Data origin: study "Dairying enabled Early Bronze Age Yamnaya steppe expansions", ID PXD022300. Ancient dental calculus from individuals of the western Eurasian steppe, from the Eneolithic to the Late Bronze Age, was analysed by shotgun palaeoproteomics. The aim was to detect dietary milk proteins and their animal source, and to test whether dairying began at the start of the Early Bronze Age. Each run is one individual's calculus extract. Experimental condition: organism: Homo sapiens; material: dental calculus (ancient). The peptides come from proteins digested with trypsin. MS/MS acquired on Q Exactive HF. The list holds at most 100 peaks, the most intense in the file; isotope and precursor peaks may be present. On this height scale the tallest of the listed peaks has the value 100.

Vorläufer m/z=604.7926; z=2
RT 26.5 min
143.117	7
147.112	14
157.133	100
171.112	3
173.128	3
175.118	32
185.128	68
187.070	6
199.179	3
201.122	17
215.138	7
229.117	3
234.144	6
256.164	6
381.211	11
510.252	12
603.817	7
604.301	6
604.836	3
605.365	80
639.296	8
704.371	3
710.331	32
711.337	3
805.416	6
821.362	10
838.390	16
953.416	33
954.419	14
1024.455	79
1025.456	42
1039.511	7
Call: ALADQAEEFSK
How sure: 0.99
Theoretical neutral mass: 1207.5721 Da; Precursor error: -1.2 ppm; Order not shown by the fragments: A1-L2
Assignments: 147.112 = y1+, 157.133 = a2+, 185.128 = b2+, 187.070 = internal AD, 234.144 = y2+, 256.164 = b3+, 381.211 = y3+, 510.252 = y4+, 639.296 = y5+, 710.331 = y6+, 711.337 = y6+ iso1, 821.362 = y7-NH3+, 838.390 = y7+, 953.416 = y8+, 954.419 = y8+ iso1, 1024.455 = y9+, 1025.456 = y9+ iso1